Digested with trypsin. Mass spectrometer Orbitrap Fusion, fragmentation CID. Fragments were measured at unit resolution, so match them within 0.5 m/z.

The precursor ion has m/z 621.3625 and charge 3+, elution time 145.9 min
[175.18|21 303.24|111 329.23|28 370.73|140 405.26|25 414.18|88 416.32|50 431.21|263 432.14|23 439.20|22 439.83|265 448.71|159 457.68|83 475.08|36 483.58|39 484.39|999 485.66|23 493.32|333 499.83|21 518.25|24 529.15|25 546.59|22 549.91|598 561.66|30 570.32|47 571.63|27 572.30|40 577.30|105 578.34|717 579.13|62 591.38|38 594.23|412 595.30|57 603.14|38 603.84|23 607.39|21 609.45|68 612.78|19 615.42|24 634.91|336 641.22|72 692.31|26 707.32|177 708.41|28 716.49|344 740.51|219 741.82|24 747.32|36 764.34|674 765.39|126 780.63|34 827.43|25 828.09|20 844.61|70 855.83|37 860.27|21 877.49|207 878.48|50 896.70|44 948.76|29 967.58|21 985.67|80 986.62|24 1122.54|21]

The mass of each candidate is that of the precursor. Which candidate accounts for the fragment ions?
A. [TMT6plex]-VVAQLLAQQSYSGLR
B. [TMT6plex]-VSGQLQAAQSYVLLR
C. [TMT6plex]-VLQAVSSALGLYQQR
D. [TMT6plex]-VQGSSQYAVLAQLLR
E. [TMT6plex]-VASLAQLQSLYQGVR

Answer: C
The number of matched b and y ions is 9 for A, 6 for B, 19 for C, 4 for D and 2 for E.

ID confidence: firm
Interpreted peaks: 175.18 -> y1; 303.24 -> y2; 431.21 -> y3; 594.23 -> y4; 707.32 -> y5; 764.34 -> y6; 877.49 -> y7; 439.20 -> y7++; 518.25 -> y9++; 1122.54 -> y10; 329.23 -> b1; 570.32 -> b3; 740.51 -> b5; 370.73 -> b5++; 827.43 -> b6; 457.68 -> b7++; 985.67 -> b8; 493.32 -> b8++; 549.91 -> b9++; 578.34 -> b10++; 634.91 -> b11++; 716.49 -> b12++; 780.63 -> b13++; 844.61 -> b14++; 577.30 -> y4-NH3; 747.32 -> y6-NH3; 448.71 -> b7-H2O++; 967.58 -> b8-H2O; 484.39 -> b8-H2O++; 432.14 -> y3 13C; 595.30 -> y4 13C; 708.41 -> y5 13C; 765.39 -> y6 13C; 878.48 -> y7 13C; 986.62 -> b8 13C